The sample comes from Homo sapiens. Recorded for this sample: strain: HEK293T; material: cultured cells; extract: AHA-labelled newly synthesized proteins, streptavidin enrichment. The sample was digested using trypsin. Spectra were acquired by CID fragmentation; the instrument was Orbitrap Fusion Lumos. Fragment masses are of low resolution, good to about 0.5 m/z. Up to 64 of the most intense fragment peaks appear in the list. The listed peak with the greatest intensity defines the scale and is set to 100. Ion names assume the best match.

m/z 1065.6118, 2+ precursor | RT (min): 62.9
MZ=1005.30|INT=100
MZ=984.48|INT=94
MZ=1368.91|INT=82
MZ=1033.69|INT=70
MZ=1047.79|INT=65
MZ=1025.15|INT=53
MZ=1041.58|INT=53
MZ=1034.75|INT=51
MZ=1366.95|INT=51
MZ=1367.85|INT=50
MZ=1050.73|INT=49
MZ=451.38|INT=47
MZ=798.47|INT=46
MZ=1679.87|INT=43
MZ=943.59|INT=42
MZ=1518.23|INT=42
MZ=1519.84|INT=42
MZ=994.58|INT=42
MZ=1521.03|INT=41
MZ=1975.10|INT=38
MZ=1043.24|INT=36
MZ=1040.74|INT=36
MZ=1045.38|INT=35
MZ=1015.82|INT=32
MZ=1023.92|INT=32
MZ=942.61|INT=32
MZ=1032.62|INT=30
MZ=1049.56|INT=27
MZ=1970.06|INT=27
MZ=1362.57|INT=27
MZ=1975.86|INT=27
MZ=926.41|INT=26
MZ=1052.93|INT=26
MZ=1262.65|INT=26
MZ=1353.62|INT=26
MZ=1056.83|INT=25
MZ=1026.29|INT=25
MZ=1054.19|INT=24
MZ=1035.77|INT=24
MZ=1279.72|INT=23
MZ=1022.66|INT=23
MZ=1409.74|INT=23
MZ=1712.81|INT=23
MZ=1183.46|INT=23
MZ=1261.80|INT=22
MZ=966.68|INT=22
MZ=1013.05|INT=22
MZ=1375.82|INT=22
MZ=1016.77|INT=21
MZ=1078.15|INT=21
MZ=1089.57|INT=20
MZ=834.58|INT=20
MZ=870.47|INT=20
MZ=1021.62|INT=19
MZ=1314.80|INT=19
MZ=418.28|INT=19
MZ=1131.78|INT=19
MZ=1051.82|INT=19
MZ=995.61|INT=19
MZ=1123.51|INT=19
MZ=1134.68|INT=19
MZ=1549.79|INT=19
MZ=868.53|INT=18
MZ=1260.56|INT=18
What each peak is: none made
Possible identities: unknown
Precursor neutral mass: 2129.209 Da